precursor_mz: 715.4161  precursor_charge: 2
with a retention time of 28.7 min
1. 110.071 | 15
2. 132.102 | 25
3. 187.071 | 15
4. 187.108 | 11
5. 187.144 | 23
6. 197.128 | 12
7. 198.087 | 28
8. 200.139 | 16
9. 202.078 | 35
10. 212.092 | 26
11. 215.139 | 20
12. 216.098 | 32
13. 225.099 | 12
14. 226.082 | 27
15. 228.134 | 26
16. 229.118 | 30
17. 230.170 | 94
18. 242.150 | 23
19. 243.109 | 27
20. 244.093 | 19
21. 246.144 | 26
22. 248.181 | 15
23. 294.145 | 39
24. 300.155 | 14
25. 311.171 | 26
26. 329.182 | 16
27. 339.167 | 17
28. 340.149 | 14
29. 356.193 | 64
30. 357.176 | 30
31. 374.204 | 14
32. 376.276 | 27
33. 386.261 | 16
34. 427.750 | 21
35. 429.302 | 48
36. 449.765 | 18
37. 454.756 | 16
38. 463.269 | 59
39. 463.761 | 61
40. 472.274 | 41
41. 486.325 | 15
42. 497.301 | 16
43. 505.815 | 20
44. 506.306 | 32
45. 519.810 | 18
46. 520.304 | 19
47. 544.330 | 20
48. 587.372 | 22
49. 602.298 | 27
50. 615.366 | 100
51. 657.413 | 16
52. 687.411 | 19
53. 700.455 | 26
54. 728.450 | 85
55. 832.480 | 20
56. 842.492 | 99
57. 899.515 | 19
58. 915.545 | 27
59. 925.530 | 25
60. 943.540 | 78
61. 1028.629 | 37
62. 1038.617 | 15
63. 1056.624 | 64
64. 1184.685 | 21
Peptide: AK[TMT6plex]GELNTLQNL (0.99)
PTMs: a TMT 6/10/11-plex tag on K2
Molecular formula: C59[13C]4H109N16[15N]O20
Calculated mass: 1428.8139 Da
Precursor mass error: +2.6 ppm
Explained intensity: 74%
Bond coverage: 9 of 10
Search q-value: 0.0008
Stretches of unproven order: A1-K2
Matched peaks:
1. 110.071 | 15 ?
2. 132.102 | 25 y1
3. 187.071 | 15 int(GE)
4. 187.108 | 11 ?
5. 187.144 | 23 int(TL-CO)
6. 197.128 | 12 int(TL-H2O)
7. 198.087 | 28 int(NT-H2O)
8. 200.139 | 16 ?
9. 202.078 | 35 ?
10. 212.092 | 26 ?
11. 215.139 | 20 int(TL)
12. 216.098 | 32 int(NT)
13. 225.099 | 12 ?
14. 226.082 | 27 ?
15. 228.134 | 26 y2-H2O
16. 229.118 | 30 y2-NH3
17. 230.170 | 94 whole tag
18. 242.150 | 23 int(LQ)
19. 243.109 | 27 int(QN)
20. 244.093 | 19 ?
21. 246.144 | 26 y2
22. 248.181 | 15 ?
23. 294.145 | 39 ?
24. 300.155 | 14 int(GEL)
25. 311.171 | 26 int(LNT-H2O)
26. 329.182 | 16 int(LNT)
27. 339.167 | 17 ?
28. 340.149 | 14 ?
29. 356.193 | 64 y3-H2O
30. 357.176 | 30 y3-NH3
31. 374.204 | 14 y3
32. 376.276 | 27 ?
33. 386.261 | 16 ?
34. 427.750 | 21 ?
35. 429.302 | 48 b2
36. 449.765 | 18 ?
37. 454.756 | 16 ?
38. 463.269 | 59 b7-H2O 2+
39. 463.761 | 61 b7-NH3 2+
40. 472.274 | 41 b7 2+
41. 486.325 | 15 b3
42. 497.301 | 16 ?
43. 505.815 | 20 ?
44. 506.306 | 32 ?
45. 519.810 | 18 b8-H2O 2+
46. 520.304 | 19 b8-NH3 2+
47. 544.330 | 20 int(K[TMT6plex]GE)
48. 587.372 | 22 a4
49. 602.298 | 27 ?
50. 615.366 | 100 b4
51. 657.413 | 16 int(K[TMT6plex]GEL)
52. 687.411 | 19 ?
53. 700.455 | 26 a5
54. 728.450 | 85 b5
55. 832.480 | 20 ?
56. 842.492 | 99 b6
57. 899.515 | 19 ?
58. 915.545 | 27 a7
59. 925.530 | 25 b7-H2O
60. 943.540 | 78 b7
61. 1028.629 | 37 a8
62. 1038.617 | 15 b8-H2O
63. 1056.624 | 64 b8
64. 1184.685 | 21 b9

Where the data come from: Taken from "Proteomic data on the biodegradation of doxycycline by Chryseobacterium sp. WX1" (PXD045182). The origin of the sample is Chryseobacterium sp. P567. Cells lysed in 8 M urea/1% SDS with sonication, BCA quantified, reduced, alkylated, digested; peptides TMT-labelled, pooled, fractionated by high-pH C18 UPLC; fractions analysed on Orbitrap Exploris 480. The sample: strain: WX1; material: cells; time: 24 h; medium: doxycycline degradation medium. Proteins were subjected to digestion with trypsin. Spectra from Orbitrap Exploris 480, fragmentation method HCD.